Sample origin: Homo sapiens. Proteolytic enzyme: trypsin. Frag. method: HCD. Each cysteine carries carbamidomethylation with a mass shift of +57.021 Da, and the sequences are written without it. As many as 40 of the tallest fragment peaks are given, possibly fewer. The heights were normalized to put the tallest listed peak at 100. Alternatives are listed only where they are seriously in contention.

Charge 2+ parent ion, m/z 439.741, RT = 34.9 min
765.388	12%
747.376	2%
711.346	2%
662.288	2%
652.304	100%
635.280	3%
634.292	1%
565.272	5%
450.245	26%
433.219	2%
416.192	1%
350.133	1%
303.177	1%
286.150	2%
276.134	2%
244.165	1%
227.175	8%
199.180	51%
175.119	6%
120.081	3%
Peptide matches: {"LISDFQR": "99%"}
Monoisotopic mass: 877.4658 Da
Explained intensity: 98%
Measured neutral mass: 877.467 Da
Fragment assignments:
765.388	12% = y6
747.376	2% = y6-18
711.346	2% = none
662.288	2% = none
652.304	100% = y5
635.280	3% = y5-17
634.292	1% = y5-18
565.272	5% = y4
450.245	26% = y3
433.219	2% = y3-17
416.192	1% = none
350.133	1% = int. SDF
303.177	1% = y2
286.150	2% = y2-17
276.134	2% = int. FQ
244.165	1% = none
227.175	8% = b2
199.180	51% = a2
175.119	6% = y1
120.081	3% = imm(F)